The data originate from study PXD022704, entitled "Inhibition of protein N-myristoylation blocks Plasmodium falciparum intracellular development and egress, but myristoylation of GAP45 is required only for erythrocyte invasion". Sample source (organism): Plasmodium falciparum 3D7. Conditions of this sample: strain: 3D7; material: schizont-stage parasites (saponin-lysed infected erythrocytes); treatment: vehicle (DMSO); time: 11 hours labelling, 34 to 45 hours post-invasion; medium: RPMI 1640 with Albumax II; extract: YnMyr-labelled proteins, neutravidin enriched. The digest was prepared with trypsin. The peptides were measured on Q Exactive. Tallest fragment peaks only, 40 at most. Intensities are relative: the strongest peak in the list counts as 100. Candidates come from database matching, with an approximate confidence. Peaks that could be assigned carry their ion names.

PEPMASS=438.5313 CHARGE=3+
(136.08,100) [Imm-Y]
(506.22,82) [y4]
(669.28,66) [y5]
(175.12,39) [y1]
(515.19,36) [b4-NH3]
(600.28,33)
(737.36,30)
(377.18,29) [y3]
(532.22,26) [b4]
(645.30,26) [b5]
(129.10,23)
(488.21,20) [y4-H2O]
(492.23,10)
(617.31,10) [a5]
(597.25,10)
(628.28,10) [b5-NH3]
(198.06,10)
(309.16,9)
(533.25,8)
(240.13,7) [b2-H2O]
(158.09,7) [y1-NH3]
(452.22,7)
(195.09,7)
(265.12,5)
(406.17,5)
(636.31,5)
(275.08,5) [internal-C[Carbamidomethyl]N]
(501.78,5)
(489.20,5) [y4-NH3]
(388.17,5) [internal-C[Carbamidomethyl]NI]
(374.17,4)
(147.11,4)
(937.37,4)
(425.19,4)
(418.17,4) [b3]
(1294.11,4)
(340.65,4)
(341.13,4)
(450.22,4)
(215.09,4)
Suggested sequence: KEC[Carbamidomethyl]NIYESDR
Certainty: 99%
Mods: carbamidomethylation on C3
Molecular formula: C53H84N16O21S
Calculated mass: 1312.5718 Da
Precursor error: +0.2 ppm
Bond coverage: 6 of 9
Protein match: Cytoadherence linked asexual protein 9 (PF3D7_0935800, Q8I2G2)
Location: 384-393
Species: Plasmodium falciparum
Neutral mass: 1312.572 Da
Residues the ladder does not order: K1-C3, S8-D9